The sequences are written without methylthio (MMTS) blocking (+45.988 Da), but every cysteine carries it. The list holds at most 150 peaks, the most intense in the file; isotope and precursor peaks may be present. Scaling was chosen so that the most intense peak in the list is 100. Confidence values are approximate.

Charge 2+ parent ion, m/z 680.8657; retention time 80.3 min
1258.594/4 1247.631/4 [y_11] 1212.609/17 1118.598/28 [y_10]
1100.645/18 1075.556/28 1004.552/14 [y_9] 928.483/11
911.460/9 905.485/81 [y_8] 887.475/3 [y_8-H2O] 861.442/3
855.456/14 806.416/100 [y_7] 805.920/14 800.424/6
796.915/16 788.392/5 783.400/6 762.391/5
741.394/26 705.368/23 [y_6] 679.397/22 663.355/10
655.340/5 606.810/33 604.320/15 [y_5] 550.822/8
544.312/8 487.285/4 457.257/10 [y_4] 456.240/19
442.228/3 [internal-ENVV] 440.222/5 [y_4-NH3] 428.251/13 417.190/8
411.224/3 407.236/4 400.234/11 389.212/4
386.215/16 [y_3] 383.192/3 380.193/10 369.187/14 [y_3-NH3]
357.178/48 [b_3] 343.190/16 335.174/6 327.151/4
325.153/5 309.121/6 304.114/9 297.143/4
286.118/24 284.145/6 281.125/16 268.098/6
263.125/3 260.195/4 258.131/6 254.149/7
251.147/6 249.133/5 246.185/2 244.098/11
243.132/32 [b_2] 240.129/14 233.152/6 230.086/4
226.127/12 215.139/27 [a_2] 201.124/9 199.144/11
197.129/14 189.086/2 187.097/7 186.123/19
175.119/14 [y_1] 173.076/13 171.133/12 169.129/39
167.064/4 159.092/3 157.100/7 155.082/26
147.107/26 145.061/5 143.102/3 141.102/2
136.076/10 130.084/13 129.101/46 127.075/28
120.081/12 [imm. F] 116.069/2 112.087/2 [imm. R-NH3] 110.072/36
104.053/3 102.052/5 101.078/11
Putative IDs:
1) IENVVTTFAPNR [0.99]
Mods: none
Chemical formula: C60H97N17O19
Monoisotopic mass: 1359.7147 Da
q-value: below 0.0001
Protein: Laminin subunit beta-1 (LAMB1, Q01635)
Residues: 28-39
Organism: Gallus gallus
Residues the ladder does not order: P10-N11
Probably co-isolated: GDGPVEGVIHFQQQGSGPVK, charge 3, m/z 679.34; its peaks: y_5 487.285, y_6 544.312, y_8 800.424, y_9 928.483, y_10 1075.556, y_11 1212.609

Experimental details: The origin of the sample is Gallus gallus. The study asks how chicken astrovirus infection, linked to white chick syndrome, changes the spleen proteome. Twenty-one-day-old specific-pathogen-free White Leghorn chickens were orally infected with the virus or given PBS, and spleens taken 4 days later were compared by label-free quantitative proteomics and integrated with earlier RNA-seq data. Conditions of this sample: strain: specific-pathogen-free White Leghorn; material: spleen; time: 4 days post-infection. Peptides were produced with trypsin as the protease. Tandem mass spectra were obtained on Q Exactive.